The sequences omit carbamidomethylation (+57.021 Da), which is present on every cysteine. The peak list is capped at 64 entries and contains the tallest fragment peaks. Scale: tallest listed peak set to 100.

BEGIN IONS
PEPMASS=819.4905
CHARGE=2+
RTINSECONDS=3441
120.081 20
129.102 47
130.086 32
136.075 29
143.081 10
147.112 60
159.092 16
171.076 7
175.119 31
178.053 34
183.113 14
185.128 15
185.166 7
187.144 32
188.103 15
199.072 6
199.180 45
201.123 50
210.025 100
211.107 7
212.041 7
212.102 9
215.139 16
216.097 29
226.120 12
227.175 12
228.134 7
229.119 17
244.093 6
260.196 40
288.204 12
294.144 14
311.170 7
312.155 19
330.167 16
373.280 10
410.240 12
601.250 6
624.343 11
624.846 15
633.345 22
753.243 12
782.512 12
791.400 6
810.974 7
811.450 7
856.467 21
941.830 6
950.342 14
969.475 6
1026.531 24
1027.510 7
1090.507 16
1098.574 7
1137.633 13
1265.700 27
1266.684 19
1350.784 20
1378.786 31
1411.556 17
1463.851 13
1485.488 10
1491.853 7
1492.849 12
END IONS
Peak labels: y_1-H2O at 129.10; y_1-NH3 at 130.09; y_1 at 147.11; a_2 at 188.10; b_2-NH3 at 199.07; b_2 at 216.10; y_2 at 260.20; y_3 at 373.28; int(PALQ) at 410.24; b_12-H2O++ at 624.34; b_12-H2O++ iso1 at 624.85; b_12++ at 633.35; y_7 at 782.51; precursor-NH3++ at 810.97; b_8 at 856.47; b_11 at 1137.63; b_12 at 1265.70; a_13 at 1350.78; b_13 at 1378.79; b_14 at 1491.85; b_14 iso1 at 1492.85
Peptide call: NTTGNVLRPALQIIK (prob. 90%)
Elemental formula: C72H128N22O21 | Mass error: +2.4 ppm | Bonds covered: 6 of 14 | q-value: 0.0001 | Residues whose order the peaks leave open: N1-T2, T3-R8, P9-L11

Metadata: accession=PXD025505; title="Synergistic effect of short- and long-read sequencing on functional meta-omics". Recorded for this sample: organism: human gut metagenome; material: feces; clinical group: healthy; extract: protein fraction from sequential DNA/RNA/protein extraction, in-gel tryptic digest. For digestion, trypsin was used. Analysis was carried out on Q Exactive HF.